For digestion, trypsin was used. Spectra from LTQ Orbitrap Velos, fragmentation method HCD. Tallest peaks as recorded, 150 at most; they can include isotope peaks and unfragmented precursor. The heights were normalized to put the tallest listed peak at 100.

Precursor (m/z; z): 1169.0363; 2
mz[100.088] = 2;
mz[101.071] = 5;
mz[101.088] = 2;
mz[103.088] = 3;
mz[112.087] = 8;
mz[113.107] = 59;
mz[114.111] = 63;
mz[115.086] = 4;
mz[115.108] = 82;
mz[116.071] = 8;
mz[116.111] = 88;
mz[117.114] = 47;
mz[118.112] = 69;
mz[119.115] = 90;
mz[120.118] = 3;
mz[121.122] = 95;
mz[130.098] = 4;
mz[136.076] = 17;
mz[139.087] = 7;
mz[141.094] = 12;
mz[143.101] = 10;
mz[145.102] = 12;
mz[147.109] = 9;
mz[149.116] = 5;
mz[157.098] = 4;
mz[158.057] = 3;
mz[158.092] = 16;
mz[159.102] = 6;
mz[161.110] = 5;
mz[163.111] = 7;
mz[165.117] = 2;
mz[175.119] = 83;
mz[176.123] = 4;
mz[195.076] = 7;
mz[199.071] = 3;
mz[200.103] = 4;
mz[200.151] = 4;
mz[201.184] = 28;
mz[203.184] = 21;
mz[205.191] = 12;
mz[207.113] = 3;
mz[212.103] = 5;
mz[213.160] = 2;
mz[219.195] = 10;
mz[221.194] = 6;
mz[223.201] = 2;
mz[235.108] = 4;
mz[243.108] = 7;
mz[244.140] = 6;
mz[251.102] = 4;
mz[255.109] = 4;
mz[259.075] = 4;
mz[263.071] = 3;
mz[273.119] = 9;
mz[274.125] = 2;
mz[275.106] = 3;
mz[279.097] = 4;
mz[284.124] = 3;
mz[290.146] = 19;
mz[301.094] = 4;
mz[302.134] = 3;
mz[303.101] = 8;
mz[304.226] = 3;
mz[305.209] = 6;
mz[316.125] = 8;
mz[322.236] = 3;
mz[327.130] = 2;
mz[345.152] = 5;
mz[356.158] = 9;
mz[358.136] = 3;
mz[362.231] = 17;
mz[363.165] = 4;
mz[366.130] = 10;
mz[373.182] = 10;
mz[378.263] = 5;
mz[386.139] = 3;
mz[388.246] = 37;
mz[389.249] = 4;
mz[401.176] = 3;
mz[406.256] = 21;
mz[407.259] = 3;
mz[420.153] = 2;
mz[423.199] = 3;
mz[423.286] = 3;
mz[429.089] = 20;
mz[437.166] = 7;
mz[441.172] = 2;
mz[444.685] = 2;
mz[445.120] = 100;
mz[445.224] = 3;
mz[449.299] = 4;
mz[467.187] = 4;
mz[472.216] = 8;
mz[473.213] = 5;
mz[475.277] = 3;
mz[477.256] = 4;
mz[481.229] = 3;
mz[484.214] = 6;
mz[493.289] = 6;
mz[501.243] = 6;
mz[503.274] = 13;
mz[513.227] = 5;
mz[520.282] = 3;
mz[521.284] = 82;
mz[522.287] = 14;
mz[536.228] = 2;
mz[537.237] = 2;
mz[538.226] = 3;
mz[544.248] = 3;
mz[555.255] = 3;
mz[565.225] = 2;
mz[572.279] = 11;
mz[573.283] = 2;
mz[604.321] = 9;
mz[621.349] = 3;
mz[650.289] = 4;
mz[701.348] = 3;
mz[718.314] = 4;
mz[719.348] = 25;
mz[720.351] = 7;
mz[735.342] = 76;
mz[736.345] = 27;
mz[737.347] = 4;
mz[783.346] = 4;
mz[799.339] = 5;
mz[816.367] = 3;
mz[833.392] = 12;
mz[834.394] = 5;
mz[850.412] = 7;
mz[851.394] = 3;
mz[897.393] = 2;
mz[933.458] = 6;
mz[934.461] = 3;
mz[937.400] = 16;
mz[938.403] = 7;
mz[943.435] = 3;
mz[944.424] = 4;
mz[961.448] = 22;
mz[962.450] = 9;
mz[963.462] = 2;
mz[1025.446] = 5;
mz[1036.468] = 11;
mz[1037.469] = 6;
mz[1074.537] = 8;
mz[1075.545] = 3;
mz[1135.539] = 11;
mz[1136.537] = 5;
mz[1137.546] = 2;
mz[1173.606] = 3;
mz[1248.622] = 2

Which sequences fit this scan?
(itraq8)-TDM(ox)DNQIVVSDYAQM(ox)DR (high, 99%)

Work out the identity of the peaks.
101.071 = imm Q, 112.087 = imm R-NH3, 113.107 = reporter ion, 114.111 = reporter ion, 115.108 = reporter ion, 116.111 = reporter ion, 117.114 = reporter ion, 118.112 = reporter ion, 119.115 = reporter ion, 120.118 = reporter ion, 121.122 = reporter ion, 136.076 = imm Y, 158.092 = y1-NH3, 175.119 = y1, 176.123 = y1 iso1, 273.119 = y2-NH3, 274.125 = y2-NH3 iso1, 284.124 = int. VSD-H2O, 290.146 = y2, 302.134 = int. VSD, 305.209 = cleaved tag, 358.136 = int. DNQ, 363.165 = int. YAQ, 366.130 = int. SDY, 373.182 = y3-CH4SO, 378.263 = a1, 406.256 = b1, 407.259 = b1 iso1, 420.153 = y3-NH3, 437.166 = int. SDYA, 493.289 = a2, 501.243 = y4-CH4SO, 503.274 = b2-H2O, 521.284 = b2, 522.287 = b2 iso1, 565.225 = y4, 572.279 = y5-CH4SO, 573.283 = y5-CH4SO iso1, 604.321 = b3-CH4SO, 719.348 = b4-CH4SO, 720.351 = b4-CH4SO iso1, 735.342 = y6-CH4SO, 736.345 = y6-CH4SO iso1, 737.347 = y6-CH4SO iso2, 783.346 = b4, 799.339 = y6, 833.392 = b5-CH4SO, 834.394 = b5-CH4SO iso1, 897.393 = b5, 937.400 = y8-CH4SO, 938.403 = y8-CH4SO iso1, 961.448 = b6-CH4SO, 962.450 = b6-CH4SO iso1, 963.462 = b6-CH4SO iso2, 1025.446 = b6, 1036.468 = y9-CH4SO, 1037.469 = y9-CH4SO iso1, 1074.537 = b7-CH4SO, 1075.545 = b7-CH4SO iso1, 1135.539 = y10-CH4SO, 1136.537 = y10-CH4SO iso1, 1137.546 = y10-CH4SO iso2, 1173.606 = b8-CH4SO, 1248.622 = y11-CH4SO

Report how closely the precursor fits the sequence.
m/z calculated: 1169.0356. Resulting error: +0.6 ppm.

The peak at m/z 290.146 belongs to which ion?
m/z 290.146: y2, the last 2 residues (DR), charge 1+.

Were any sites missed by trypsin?
Zero missed sites.